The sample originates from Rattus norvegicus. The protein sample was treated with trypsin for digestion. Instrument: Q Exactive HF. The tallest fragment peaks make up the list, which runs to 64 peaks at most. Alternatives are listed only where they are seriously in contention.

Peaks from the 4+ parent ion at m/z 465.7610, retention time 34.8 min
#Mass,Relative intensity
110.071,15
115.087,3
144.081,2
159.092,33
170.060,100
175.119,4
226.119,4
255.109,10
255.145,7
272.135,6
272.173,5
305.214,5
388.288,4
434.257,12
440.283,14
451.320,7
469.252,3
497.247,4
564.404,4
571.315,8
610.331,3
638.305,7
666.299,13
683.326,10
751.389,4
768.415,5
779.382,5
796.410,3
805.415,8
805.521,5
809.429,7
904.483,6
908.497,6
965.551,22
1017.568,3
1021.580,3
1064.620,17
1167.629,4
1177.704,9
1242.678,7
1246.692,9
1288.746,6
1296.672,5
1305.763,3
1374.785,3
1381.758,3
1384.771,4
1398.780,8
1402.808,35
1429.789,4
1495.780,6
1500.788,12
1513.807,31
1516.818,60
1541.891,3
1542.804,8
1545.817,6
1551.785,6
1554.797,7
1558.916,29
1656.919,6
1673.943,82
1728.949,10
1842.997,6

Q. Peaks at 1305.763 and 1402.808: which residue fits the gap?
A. The residue mass of proline (P) is 97.053, which matches the gap of 97.045.

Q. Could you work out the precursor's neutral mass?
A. (m/z − 1.00728) × 4 = 1859.015 Da.

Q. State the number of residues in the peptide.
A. The peptide is 12 residues long.

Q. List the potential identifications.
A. WDRPQIVC[Carbamidomethyl]TK[TMTpro]PR
Est. probability: 99%

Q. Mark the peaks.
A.
159.092 imm W
175.119 y1
255.145 y2-NH3
272.173 y2
305.214 intact tag
497.247 internal-DRPQ
666.299 b5-NH3
683.326 b5
768.415 a6
779.382 b6-NH3
796.410 b6
805.521 y4
965.551 y5
1064.620 y6
1177.704 y7
1288.746 y8-NH3
1305.763 y8
1402.808 y9
1541.891 y10-NH3
1558.916 y10
1656.919 y11-NH3
1673.943 y11

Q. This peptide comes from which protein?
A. Neurocan core protein (Ncan, P55067), residues 1205 to 1216.

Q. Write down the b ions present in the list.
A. b5 and b6.